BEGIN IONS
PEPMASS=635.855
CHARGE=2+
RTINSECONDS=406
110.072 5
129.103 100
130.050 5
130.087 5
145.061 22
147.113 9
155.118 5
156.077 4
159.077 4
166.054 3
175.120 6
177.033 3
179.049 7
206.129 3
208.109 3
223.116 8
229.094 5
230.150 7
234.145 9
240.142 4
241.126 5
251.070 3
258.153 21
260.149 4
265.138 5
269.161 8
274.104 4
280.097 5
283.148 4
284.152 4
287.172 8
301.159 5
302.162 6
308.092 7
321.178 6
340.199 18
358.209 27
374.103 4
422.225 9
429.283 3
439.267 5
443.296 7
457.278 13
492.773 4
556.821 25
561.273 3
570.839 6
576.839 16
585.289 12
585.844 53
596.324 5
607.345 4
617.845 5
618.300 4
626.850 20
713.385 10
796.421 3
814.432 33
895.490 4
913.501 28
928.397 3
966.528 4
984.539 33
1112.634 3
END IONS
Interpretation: GTKAVTKYTSSK
Reliability: 0.99
Modified residues: none
Formula: C55H95N15O19
Theoretical neutral mass: 1269.6929 Da
Cleavages seen: 11 of 11
Neutral mass: 1269.695 Da
Assigned peaks: y1 = 147.113, y2 = 234.145, y3 = 321.178, y4 = 422.225, y5 = 585.289, y6 = 713.385, y7 = 814.432, y8 = 913.501, y9 = 984.539, y9(2+) = 492.773, y10 = 1112.634, y10(2+) = 556.821, y11(2+) = 607.345, b2 = 159.077, b3 = 287.172, b4 = 358.209, b5 = 457.278, y1-18 = 129.103, y1-17 = 130.087, y7-18 = 796.421, y8-18 = 895.490, y9-18 = 966.528, b3-18 = 269.161, b4-18 = 340.199, b5-18 = 439.267, a5 = 429.283, precursor-18(2+) = 626.850, internal TK = 230.150

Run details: Sample organism: Mus musculus. Conditions of this sample: material: liver; strain: C57BL/KS; genotype: Lepr db/+; health: lean control; time: age 15 weeks. Proteolytic digestion was not part of the sample preparation. Which fragmentation method? HCD.